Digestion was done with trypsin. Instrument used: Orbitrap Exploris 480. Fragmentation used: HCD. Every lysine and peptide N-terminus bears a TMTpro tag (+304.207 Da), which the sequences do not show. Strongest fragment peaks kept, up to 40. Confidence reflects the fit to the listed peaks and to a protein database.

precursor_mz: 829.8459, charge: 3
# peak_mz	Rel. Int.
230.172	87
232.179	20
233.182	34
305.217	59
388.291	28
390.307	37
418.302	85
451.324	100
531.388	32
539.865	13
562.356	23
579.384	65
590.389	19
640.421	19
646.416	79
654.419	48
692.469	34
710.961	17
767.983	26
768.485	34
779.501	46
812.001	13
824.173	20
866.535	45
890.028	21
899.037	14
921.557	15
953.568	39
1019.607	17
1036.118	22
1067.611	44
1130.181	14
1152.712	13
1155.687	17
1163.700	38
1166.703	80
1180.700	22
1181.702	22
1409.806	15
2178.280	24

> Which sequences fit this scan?
IIDKTQLNSSSLQK, probability 0.99

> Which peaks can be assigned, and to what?
451.324  y1
418.302  b1
646.416  b3
579.384  y2
305.217  intact tag
654.419  b6++
779.501  y4
866.535  y5
1067.611  y7
953.568  y6
390.307  a1
692.469  y3
768.485  b8++ isotope
531.388  b2
767.983  b8++
562.356  y2-NH3
1181.702  y8 isotope
1180.700  y8
824.173  prec-NH3+++
590.389  b5++
710.961  b7++
921.557  y11++
1409.806  y10
539.865  b4++